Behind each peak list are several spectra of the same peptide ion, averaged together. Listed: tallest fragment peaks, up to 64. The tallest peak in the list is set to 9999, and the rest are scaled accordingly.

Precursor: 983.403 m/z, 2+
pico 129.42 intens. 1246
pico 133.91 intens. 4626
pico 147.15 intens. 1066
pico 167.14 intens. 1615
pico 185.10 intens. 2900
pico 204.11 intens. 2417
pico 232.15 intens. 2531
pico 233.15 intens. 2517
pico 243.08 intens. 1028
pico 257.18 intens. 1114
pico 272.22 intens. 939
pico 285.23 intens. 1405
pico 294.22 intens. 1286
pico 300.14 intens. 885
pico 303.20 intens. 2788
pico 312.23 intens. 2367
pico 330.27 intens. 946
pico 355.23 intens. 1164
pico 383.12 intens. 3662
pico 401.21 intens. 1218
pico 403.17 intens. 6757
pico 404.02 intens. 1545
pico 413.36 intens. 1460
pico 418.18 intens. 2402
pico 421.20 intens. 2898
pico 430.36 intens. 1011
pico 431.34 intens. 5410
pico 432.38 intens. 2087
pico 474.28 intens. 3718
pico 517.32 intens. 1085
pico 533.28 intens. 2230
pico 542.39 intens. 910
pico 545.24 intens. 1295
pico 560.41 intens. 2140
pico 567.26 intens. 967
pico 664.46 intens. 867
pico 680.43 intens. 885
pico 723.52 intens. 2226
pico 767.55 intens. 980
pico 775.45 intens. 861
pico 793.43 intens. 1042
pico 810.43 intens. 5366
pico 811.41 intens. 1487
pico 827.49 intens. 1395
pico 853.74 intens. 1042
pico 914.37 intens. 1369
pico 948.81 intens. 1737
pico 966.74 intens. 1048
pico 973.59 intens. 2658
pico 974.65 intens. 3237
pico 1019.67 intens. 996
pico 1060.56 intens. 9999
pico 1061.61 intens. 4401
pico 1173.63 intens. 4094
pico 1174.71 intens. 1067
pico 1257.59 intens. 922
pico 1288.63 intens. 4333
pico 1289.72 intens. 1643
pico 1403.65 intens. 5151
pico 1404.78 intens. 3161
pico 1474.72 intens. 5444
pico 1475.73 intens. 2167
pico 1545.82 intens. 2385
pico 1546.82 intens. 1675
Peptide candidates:
1. EMC(+57.02)AADDISYSYEHFK, very strong, 99%
Formula: C85H120N20O30S2
Monoisotopic mass: 1964.7921 Da
Explained intensity: 64%
Assigned peaks: 1060.56 -> y8, 403.17 -> b3-18, 1474.72 -> y12, 431.34 -> y3, 810.43 -> y6, 1403.65 -> y11, 1061.61 -> y8 M+1, 1288.63 -> y10, 1173.63 -> y9, 474.28 -> b4-18, 974.65 -> p-18(2+), 1404.78 -> y11 M+1, 421.20 -> b3, 973.59 -> y7, 1545.82 -> y13, 723.52 -> y5, 1475.73 -> y12 M+1, 560.41 -> y4, 432.38 -> y3 M+1, 1546.82 -> y13 M+1, 1289.72 -> y10 M+1, 404.02 -> b3-18 M+1, 811.41 -> y6 M+1, 413.36 -> y3-18, 545.24 -> b5-18, 294.22 -> y2, 1174.71 -> y9 M+1, 147.15 -> y1, 793.43 -> y6-17 or b7, 243.08 -> b2-18, 542.39 -> y4-18, 775.45 -> b7-18

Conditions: Sample origin: Zea mays. Acquired with HCD fragmentation. Fragment tolerance: 0.5 m/z.